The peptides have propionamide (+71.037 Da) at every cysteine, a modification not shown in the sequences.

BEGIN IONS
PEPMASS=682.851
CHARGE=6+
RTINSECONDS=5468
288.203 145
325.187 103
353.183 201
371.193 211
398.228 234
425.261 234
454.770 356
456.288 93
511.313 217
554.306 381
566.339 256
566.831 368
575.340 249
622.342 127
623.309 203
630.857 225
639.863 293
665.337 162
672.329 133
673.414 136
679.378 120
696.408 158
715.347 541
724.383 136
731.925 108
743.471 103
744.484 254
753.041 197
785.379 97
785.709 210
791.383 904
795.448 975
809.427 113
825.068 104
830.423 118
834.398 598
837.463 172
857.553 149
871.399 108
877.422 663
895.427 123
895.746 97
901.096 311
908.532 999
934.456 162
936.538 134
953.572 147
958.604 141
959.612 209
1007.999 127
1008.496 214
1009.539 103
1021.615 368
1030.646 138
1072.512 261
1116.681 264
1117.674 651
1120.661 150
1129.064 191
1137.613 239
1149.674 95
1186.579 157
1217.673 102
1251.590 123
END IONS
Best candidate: KPCPVQIVLAHEDDHNFELDEEALEQILLQEHIR (prob. 99%)
Chemical formula: C180H283N49O58S; Protein match: Atlastin-2 (ATL2, Q8NHH9); Species: Homo sapiens; Neutral mass: 4091.062 Da; Residues the ladder does not order: K1-Q6, L9-A10, H11-N16, L29-Q30, I33-R34
Ion assignments: 288.203 y2 +IR | 425.261 y3 +H | 554.306 y4 +E | 795.448 y6 +LQ | 398.228 y6(2+) | 908.532 y7 +L | 454.770 y7(2+) | 1021.615 y8 +I | 511.313 y8(2+) | 1149.674 y9 +Q | 575.340 y9(2+) | 639.863 y10(2+) +E | 696.408 y11(2+) +L | 731.925 y12(2+) +A | 724.383 b6 | 837.463 b7 +I | 936.538 b8 +V | 1120.661 b10 +LA | 934.456 b16(2+) | 623.309 b16(3+) | 1007.999 b17(2+) +F | 672.329 b17(3+) | 1072.512 b18(2+) +E | 715.347 b18(3+) | 1129.064 b19(2+) +L | 753.041 b19(3+) | 1186.579 b20(2+) +D | 791.383 b20(3+) | 834.398 b21(3+) +E | 901.096 b23(3+) +EA | 665.337 y5-17 | 566.339 y9-18(2+) | 566.831 y9-17(2+) | 630.857 y10-18(2+) | 325.187 PVQ internal | 353.183 LEQ-18 internal | 371.193 LEQ internal | 1008.496 b17(2+) iso1

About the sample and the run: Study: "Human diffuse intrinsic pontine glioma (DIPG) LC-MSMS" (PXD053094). Taxonomy: Homo sapiens. Experimental condition: material: anti-Flag immunoprecipitate from whole-cell lysate; extract: Flag affinity pull-down, SDS-PAGE gel bands. Protease used: trypsin. Tandem mass spectra were obtained on Q Exactive HF by means of HCD fragmentation.